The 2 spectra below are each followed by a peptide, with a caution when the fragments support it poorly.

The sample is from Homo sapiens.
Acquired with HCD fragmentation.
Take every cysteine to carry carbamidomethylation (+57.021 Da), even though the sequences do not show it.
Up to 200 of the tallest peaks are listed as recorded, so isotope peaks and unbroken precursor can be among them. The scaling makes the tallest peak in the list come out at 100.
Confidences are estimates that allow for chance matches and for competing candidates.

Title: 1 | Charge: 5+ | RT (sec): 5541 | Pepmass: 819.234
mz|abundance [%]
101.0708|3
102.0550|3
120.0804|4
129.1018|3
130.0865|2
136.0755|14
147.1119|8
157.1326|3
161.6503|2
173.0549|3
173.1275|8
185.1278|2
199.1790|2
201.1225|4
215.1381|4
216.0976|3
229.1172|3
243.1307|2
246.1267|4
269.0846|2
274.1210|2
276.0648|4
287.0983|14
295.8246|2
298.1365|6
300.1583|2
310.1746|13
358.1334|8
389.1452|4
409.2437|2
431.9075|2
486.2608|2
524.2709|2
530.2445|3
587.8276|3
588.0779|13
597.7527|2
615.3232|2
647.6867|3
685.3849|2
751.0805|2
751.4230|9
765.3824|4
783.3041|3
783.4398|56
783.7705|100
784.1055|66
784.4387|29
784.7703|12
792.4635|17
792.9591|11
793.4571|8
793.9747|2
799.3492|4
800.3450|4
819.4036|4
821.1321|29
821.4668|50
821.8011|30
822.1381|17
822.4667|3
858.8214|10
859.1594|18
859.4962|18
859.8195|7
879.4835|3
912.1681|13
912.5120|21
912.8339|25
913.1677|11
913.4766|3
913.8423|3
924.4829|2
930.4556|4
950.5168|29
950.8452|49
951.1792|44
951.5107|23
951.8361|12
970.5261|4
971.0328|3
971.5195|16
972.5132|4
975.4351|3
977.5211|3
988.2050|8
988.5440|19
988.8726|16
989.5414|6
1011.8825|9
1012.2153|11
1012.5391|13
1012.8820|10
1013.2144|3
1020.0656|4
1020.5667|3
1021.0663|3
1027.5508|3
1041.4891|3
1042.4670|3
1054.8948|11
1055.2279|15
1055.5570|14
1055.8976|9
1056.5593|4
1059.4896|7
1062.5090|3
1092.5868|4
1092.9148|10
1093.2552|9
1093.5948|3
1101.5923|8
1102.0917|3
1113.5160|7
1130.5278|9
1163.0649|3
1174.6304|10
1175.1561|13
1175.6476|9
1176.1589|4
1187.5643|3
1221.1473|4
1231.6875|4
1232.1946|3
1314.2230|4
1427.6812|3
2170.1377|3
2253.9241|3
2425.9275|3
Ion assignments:
879.4835 → y7
792.4635 → y13^2
751.0805 → y19^3
783.4398 → y20^3
821.1321 → y21^3
858.8214 → y22^3
912.1681 → y23^3
950.5168 → y24^3
988.2050 → y25^3
1011.8825 → y26^3
1054.8948 → y27^3
1092.5868 → y28^3
173.0549 → b2
287.0983 → b3
358.1334 → b4
930.4556 → b10
1059.4896 → b11
1130.5278 → b12
310.1746 → y5-18^2
269.0846 → b3-18
799.3492 → b9-18
1041.4891 → b11-18
1042.4670 → b11-17
1113.5160 → b12-17
216.0976 → internal ASG
389.1452 → internal LDC
409.2437 → internal LPPT
102.0550 → imm(E)
136.0755 → imm(Y)
783.7705 → y20^3+i
784.1055 → y20^3+2i
784.4387 → y20^3+3i
792.9591 → y13^2+i
793.4571 → y13^2+2i
821.4668 → y21^3+i
821.8011 → y21^3+2i
822.1381 → y21^3+3i
859.1594 → y22^3+i
859.4962 → y22^3+2i
950.8452 → y24^3+i
951.1792 → y24^3+2i
951.5107 → y24^3+3i
988.5440 → y25^3+i
988.8726 → y25^3+2i
1012.2153 → y26^3+i
1055.2279 → y27^3+i
1055.5570 → y27^3+2i
1055.8976 → y27^3+3i
1092.9148 → y28^3+i
1093.2552 → y28^3+2i
1093.5948 → y28^3+3i
Best hit: DGNASGTTLLEALDCILPPTRPTDKPLRLPLQ[Deamidated]DVYKI [0.80]; else DGNASGTTLLEALDCILPPTRPTDKPLRLPLQDVYKI as its M+1 isotope [0.10]
Either deamidation, or the instrument picked a heavier isotope.

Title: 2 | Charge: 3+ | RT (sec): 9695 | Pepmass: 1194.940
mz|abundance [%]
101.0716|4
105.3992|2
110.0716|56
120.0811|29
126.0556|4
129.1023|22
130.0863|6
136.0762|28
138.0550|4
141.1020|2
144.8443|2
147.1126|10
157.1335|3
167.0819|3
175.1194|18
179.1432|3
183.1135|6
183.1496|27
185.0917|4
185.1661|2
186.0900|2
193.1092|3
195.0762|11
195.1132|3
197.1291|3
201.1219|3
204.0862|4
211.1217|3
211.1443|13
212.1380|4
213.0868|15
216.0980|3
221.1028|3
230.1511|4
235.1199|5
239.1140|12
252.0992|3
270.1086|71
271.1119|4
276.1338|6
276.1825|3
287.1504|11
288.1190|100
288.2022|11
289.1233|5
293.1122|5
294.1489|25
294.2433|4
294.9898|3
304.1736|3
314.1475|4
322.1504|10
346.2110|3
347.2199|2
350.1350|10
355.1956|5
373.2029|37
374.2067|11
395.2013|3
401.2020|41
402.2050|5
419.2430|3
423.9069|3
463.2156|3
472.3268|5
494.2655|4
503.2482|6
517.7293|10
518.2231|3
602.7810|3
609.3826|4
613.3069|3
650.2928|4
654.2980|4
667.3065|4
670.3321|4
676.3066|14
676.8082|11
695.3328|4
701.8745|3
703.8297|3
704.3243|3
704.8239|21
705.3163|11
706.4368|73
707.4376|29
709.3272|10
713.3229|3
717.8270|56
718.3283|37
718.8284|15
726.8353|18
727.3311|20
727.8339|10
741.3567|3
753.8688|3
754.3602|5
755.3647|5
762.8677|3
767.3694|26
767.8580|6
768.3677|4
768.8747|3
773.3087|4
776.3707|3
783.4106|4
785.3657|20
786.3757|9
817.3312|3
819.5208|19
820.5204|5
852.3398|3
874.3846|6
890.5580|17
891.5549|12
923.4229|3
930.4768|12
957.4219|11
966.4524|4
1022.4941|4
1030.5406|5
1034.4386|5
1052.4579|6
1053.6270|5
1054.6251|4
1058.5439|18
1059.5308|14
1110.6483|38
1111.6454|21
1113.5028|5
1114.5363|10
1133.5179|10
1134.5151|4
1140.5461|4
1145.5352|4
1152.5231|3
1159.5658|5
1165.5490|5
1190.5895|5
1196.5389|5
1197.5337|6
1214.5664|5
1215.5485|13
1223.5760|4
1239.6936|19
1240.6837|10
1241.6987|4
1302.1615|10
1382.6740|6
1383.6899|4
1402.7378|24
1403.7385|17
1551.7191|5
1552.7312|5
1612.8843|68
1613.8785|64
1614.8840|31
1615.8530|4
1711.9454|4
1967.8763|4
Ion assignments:
175.1194 → y1
288.2022 → y2
472.3268 → y4
609.3826 → y5
706.4368 → y6
819.5208 → y7
890.5580 → y8
1053.6270 → y9
1110.6483 → y10
1239.6936 → y11
1402.7378 → y12
701.8745 → y12^2
1612.8843 → y14
1711.9454 → y15
216.0980 → b3
1382.6740 → b27^2
613.3069 → b7-18
350.1350 → internal YEG
374.2067 → internal PIY
395.2013 → internal GVTH
419.2430 → internal ALPH
463.2156 → internal IYEG
503.2482 → internal PIYE
110.0716 → imm(H)
136.0762 → imm(Y)
707.4376 → y6+i
820.5204 → y7+i
891.5549 → y8+i
1054.6251 → y9+i
1111.6454 → y10+i
1403.7385 → y12+i
1613.8785 → y14+i
1614.8840 → y14+2i
Best hit: ASGRTTGIVM[Oxidation]DSGDGVTHIVPIYEGYALPHAILR [0.90]
Species: Homo sapiens | Order not fixed by the main ion series: A1-G3, R4-I19, P21-I22, A31-I32